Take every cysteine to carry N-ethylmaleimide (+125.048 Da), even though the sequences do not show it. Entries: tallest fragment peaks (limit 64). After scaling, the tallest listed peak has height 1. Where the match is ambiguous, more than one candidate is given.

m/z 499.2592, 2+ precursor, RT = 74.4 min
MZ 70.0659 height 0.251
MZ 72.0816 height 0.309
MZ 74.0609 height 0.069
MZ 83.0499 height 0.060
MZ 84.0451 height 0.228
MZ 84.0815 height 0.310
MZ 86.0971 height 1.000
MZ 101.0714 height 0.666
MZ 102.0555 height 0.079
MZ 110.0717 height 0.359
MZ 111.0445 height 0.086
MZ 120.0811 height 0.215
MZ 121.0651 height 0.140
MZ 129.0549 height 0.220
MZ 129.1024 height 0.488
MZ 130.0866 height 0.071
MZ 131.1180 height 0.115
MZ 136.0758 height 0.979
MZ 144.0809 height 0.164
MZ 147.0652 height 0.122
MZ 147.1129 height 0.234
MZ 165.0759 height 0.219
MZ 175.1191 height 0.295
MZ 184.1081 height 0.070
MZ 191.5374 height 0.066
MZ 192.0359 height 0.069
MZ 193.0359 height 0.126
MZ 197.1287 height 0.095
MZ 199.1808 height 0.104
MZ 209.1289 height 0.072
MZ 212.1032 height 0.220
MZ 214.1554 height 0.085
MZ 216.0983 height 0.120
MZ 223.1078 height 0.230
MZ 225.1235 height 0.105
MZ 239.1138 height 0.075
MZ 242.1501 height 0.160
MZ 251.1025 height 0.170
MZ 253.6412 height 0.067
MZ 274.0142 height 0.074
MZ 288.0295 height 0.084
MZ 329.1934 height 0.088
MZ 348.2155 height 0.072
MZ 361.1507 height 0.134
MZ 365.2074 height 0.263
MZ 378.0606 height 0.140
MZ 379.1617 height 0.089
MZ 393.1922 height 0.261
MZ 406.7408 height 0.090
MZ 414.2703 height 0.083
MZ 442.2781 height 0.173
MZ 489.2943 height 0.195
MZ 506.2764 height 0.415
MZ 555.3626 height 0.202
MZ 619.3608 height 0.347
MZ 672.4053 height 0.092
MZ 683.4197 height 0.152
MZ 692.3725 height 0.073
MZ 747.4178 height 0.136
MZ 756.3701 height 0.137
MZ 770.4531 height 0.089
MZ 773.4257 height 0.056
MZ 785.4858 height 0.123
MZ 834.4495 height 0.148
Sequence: YSQLLAM[+15.9949]R
How sure: 0.99
Lower-ranked matches: n/a
Error: -2.4 ppm
Cleavages seen: 6 of 7
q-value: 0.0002
Taxon: Drosophila melanogaster
Fragment ions: 175.1191 y1, 393.1922 y3, 506.2764 y4, 253.6412 y4 2+, 619.3608 y5, 747.4178 y6, 834.4495 y7, 251.1025 b2, 379.1617 b3, 329.1934 y3-CH4SO, 442.2781 y4-CH4SO, 555.3626 y5-CH4SO, 683.4197 y6-CH4SO, 770.4531 y7-CH4SO, 361.1507 b3-H2O, 223.1078 a2, 84.0451 imm. Q-NH3, 86.0971 imm. L/I, 101.0714 imm. Q, 136.0758 imm. Y

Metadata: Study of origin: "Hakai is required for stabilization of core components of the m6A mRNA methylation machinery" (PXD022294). Taxonomy: Drosophila melanogaster. Enzyme used for proteolysis: trypsin. Spectra were recorded on Q Exactive Plus using HCD fragmentation.